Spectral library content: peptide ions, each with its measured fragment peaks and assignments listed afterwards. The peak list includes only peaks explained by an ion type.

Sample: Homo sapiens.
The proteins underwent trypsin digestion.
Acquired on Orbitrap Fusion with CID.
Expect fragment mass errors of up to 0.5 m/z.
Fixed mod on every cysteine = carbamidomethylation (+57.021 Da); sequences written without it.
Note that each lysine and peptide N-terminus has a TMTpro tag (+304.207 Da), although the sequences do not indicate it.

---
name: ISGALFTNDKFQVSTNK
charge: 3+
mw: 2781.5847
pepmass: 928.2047
data:
  - {peak_mz: 746.50, intensity: 225, ann: "b5"}
  - {peak_mz: 753.59, intensity: 511, ann: "y4"}
  - {peak_mz: 754.54, intensity: 254, ann: "y4 iso1"}
  - {peak_mz: 780.74, intensity: 862, ann: "y8^2"}
  - {peak_mz: 828.60, intensity: 272, ann: "b10^2"}
  - {peak_mz: 852.65, intensity: 366, ann: "y5"}
  - {peak_mz: 893.75, intensity: 272, ann: "b6"}
  - {peak_mz: 894.99, intensity: 769, ann: "y10^2"}
  - {peak_mz: 966.25, intensity: 999, ann: "b12^2"}
  - {peak_mz: 980.61, intensity: 244, ann: "y6"}
  - {peak_mz: 1015.49, intensity: 653, ann: "b13^2"}
  - {peak_mz: 1019.34, intensity: 403, ann: "y12^2"}
  - {peak_mz: 1059.46, intensity: 251, ann: "b14^2"}
  - {peak_mz: 1183.44, intensity: 826, ann: "y16^2"}
  - {peak_mz: 1223.79, intensity: 356, ann: "b9"}
  - {peak_mz: 1224.73, intensity: 335, ann: "b9 iso1"}
Probability correct: 99%

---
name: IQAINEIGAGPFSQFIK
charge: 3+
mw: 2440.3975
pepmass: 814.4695
data:
  - {peak_mz: 451.28, intensity: 558, ann: "y1"}
  - {peak_mz: 452.31, intensity: 59, ann: "y1 iso1"}
  - {peak_mz: 487.27, intensity: 160, ann: "b6^2"}
  - {peak_mz: 563.39, intensity: 57, ann: "b8-H2O^2"}
  - {peak_mz: 564.44, intensity: 351, ann: "y2"}
  - {peak_mz: 565.33, intensity: 55, ann: "y2 iso1"}
  - {peak_mz: 572.41, intensity: 118, ann: "b8^2"}
  - {peak_mz: 586.06, intensity: 207, ann: "y7^2"}
  - {peak_mz: 614.54, intensity: 214, ann: "y8^2"}
  - {peak_mz: 636.54, intensity: 90, ann: "b10^2"}
  - {peak_mz: 678.56, intensity: 229, ann: "y10^2"}
  - {peak_mz: 711.46, intensity: 220, ann: "y3"}
  - {peak_mz: 730.48, intensity: 128, ann: "b4"}
  - {peak_mz: 758.59, intensity: 67, ann: "b12^2"}
  - {peak_mz: 793.11, intensity: 96, ann: "b13-H2O^2"}
  - {peak_mz: 839.50, intensity: 103, ann: "y4"}
  - {peak_mz: 844.52, intensity: 38, ann: "b5"}
  - {peak_mz: 926.59, intensity: 72, ann: "y5"}
  - {peak_mz: 939.72, intensity: 999, ann: "b15^2"}
  - {peak_mz: 973.63, intensity: 101, ann: "b6"}
  - {peak_mz: 995.93, intensity: 212, ann: "b16^2"}
  - {peak_mz: 1086.65, intensity: 245, ann: "b7"}
  - {peak_mz: 1087.63, intensity: 92, ann: "b7 iso1"}
  - {peak_mz: 1143.66, intensity: 56, ann: "b8"}
  - {peak_mz: 1170.82, intensity: 89, ann: "y7"}
  - {peak_mz: 1171.71, intensity: 56, ann: "y7 iso1"}
  - {peak_mz: 1214.79, intensity: 191, ann: "b9"}
  - {peak_mz: 1215.74, intensity: 79, ann: "b9 iso1"}
  - {peak_mz: 1227.80, intensity: 102, ann: "y8"}
  - {peak_mz: 1228.78, intensity: 41, ann: "y8 iso1"}
  - {peak_mz: 1271.75, intensity: 169, ann: "b10"}
  - {peak_mz: 1272.78, intensity: 71, ann: "b10 iso1"}
  - {peak_mz: 1355.77, intensity: 56, ann: "y10"}
Probability correct: 99%

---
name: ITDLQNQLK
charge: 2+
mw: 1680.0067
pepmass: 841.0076
data:
  - {peak_mz: 418.29, intensity: 293, ann: "b1"}
  - {peak_mz: 451.30, intensity: 716, ann: "y1"}
  - {peak_mz: 519.26, intensity: 179, ann: "b2"}
  - {peak_mz: 564.39, intensity: 264, ann: "y2"}
  - {peak_mz: 634.46, intensity: 615, ann: "b3"}
  - {peak_mz: 635.52, intensity: 143, ann: "b3 iso1"}
  - {peak_mz: 747.43, intensity: 184, ann: "b4"}
  - {peak_mz: 806.53, intensity: 362, ann: "y4"}
  - {peak_mz: 832.28, intensity: 999, ann: "precursor-H2O^2"}
  - {peak_mz: 875.57, intensity: 327, ann: "b5"}
  - {peak_mz: 934.56, intensity: 239, ann: "y5"}
  - {peak_mz: 989.61, intensity: 167, ann: "b6"}
  - {peak_mz: 1047.64, intensity: 608, ann: "y6"}
  - {peak_mz: 1048.61, intensity: 303, ann: "y6 iso1"}
  - {peak_mz: 1117.66, intensity: 309, ann: "b7"}
  - {peak_mz: 1162.67, intensity: 201, ann: "y7"}
  - {peak_mz: 1230.75, intensity: 650, ann: "b8"}
  - {peak_mz: 1231.85, intensity: 151, ann: "b8 iso1"}
  - {peak_mz: 1263.71, intensity: 513, ann: "y8"}
  - {peak_mz: 1264.67, intensity: 140, ann: "y8 iso1"}
Probability correct: 99%

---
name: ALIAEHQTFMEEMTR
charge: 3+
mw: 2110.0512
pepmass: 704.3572
data:
  - {peak_mz: 407.26, intensity: 106, ann: "y3"}
  - {peak_mz: 470.37, intensity: 572, ann: "b6^2"}
  - {peak_mz: 489.42, intensity: 95, ann: "b2"}
  - {peak_mz: 534.55, intensity: 999, ann: "b7^2"}
  - {peak_mz: 536.34, intensity: 213, ann: "y4"}
  - {peak_mz: 537.37, intensity: 93, ann: "y4 iso1"}
  - {peak_mz: 584.99, intensity: 370, ann: "b8^2"}
  - {peak_mz: 602.51, intensity: 234, ann: "b3"}
  - {peak_mz: 655.51, intensity: 462, ann: "y10^2"}
  - {peak_mz: 658.59, intensity: 151, ann: "b9^2"}
  - {peak_mz: 665.36, intensity: 160, ann: "y5"}
  - {peak_mz: 673.46, intensity: 239, ann: "b4"}
  - {peak_mz: 674.48, intensity: 139, ann: "b4 iso1"}
  - {peak_mz: 698.69, intensity: 888, ann: "precursor-H2O^3"}
  - {peak_mz: 788.61, intensity: 317, ann: "b11^2"}
  - {peak_mz: 796.39, intensity: 206, ann: "y6"}
  - {peak_mz: 797.52, intensity: 110, ann: "y6 iso1"}
  - {peak_mz: 802.55, intensity: 675, ann: "b5"}
  - {peak_mz: 803.54, intensity: 224, ann: "b5 iso1"}
  - {peak_mz: 853.10, intensity: 182, ann: "b12^2"}
  - {peak_mz: 918.68, intensity: 99, ann: "b13^2"}
  - {peak_mz: 939.62, intensity: 98, ann: "b6"}
  - {peak_mz: 943.46, intensity: 373, ann: "y7"}
  - {peak_mz: 944.43, intensity: 156, ann: "y7 iso1"}
  - {peak_mz: 969.03, intensity: 128, ann: "b14^2"}
  - {peak_mz: 1044.54, intensity: 681, ann: "y8"}
  - {peak_mz: 1045.46, intensity: 375, ann: "y8 iso1"}
  - {peak_mz: 1154.54, intensity: 78, ann: "y9-H2O"}
  - {peak_mz: 1155.53, intensity: 95, ann: "y9-NH3"}
  - {peak_mz: 1172.55, intensity: 258, ann: "y9"}
  - {peak_mz: 1173.52, intensity: 180, ann: "y9 iso1"}
Probability correct: 99%

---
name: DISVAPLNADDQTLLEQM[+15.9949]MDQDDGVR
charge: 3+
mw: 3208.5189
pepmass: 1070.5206
data:
  - {peak_mz: 468.26, intensity: 155, ann: "y8^2"}
  - {peak_mz: 561.31, intensity: 132, ann: "y5"}
  - {peak_mz: 689.34, intensity: 210, ann: "y6"}
  - {peak_mz: 719.43, intensity: 403, ann: "b4"}
  - {peak_mz: 727.11, intensity: 158, ann: "y12^2"}
  - {peak_mz: 790.54, intensity: 999, ann: "b5"}
  - {peak_mz: 791.55, intensity: 314, ann: "b5 iso1"}
  - {peak_mz: 804.50, intensity: 381, ann: "y7"}
  - {peak_mz: 805.38, intensity: 134, ann: "y7 iso1"}
  - {peak_mz: 814.03, intensity: 587, ann: "b13-H2O^2"}
  - {peak_mz: 823.07, intensity: 470, ann: "b13^2"}
  - {peak_mz: 825.09, intensity: 132, ann: "y14-H2O^2"}
  - {peak_mz: 870.63, intensity: 820, ann: "b14-H2O^2"}
  - {peak_mz: 879.71, intensity: 150, ann: "b14^2"}
  - {peak_mz: 935.41, intensity: 309, ann: "y8"}
  - {peak_mz: 936.31, intensity: 373, ann: "b15^2"}
  - {peak_mz: 1000.66, intensity: 268, ann: "b7"}
  - {peak_mz: 1039.62, intensity: 131, ann: "y18-H2O^2"}
  - {peak_mz: 1082.46, intensity: 168, ann: "y9"}
  - {peak_mz: 1138.24, intensity: 744, ann: "b18^2"}
  - {peak_mz: 1193.47, intensity: 189, ann: "y10-NH3"}
  - {peak_mz: 1210.63, intensity: 861, ann: "y10 or y21^2"}
  - {peak_mz: 1246.41, intensity: 133, ann: "y22^2"}
  - {peak_mz: 1300.83, intensity: 155, ann: "b10"}
  - {peak_mz: 1339.59, intensity: 533, ann: "y11"}
  - {peak_mz: 1340.59, intensity: 239, ann: "y11 iso1"}
  - {peak_mz: 1452.65, intensity: 410, ann: "y12"}
  - {peak_mz: 1453.65, intensity: 191, ann: "y12 iso1"}
  - {peak_mz: 1518.49, intensity: 330, ann: "b25^2"}
  - {peak_mz: 1757.89, intensity: 178, ann: "b14"}
Probability correct: 95%